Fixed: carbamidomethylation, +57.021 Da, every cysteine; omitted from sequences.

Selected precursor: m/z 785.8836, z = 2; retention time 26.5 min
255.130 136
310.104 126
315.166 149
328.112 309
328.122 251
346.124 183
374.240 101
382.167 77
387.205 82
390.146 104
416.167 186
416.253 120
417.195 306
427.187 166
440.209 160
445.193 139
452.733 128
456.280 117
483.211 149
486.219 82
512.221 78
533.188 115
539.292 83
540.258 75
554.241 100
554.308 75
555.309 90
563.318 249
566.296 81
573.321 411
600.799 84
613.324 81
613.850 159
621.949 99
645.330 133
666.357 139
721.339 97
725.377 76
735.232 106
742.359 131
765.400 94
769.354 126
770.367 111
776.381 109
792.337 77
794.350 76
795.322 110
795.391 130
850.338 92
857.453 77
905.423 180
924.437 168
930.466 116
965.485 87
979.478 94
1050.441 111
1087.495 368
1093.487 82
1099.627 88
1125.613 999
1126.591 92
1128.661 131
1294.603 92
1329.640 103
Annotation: 374.240 (y3), 666.357 (y5), 795.391 (y6), 924.437 (y7), 1087.495 (y8), 600.799 (y9++), 1329.640 (y10), 776.381 (b7), 905.423 (b8)
Leading candidate: GLAEIYEEEYVQK
ID confidence: strong, 90%
Modifications: none; Chemical formula: C71H107N15O25; Calculated monoisotopic mass: 1569.7563 Da; Share of listed intensity explained: 15%; Measured neutral mass: 1569.753 Da; Order taken from the database: G1-A3, E9-Y10, V11-K13

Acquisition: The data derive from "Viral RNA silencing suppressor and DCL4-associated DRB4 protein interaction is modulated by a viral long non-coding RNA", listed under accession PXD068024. Source species: Nicotiana benthamiana. The study searches for host protein partners of the beet necrotic yellow vein virus silencing suppressor p14 in Nicotiana benthamiana leaves. Partners were captured by anti-Flag immunoprecipitation of transiently expressed Flag-p14 (against untagged p14) and by TurboID proximity labelling of TurboID-EYFP-p14 (against TurboID-EYFP), three biological replicates per construct, followed by LC-MS/MS. Sample conditions: material: leaf; treatment: TurboID-EYFP-p14 (bait); extract: streptavidin enrichment of biotinylated proteins; dose: 200 µM biotin; time: 40 h post-infiltration plus 6 h biotin; method: timsTOF Pro 2, DDA. Cleaved with trypsin.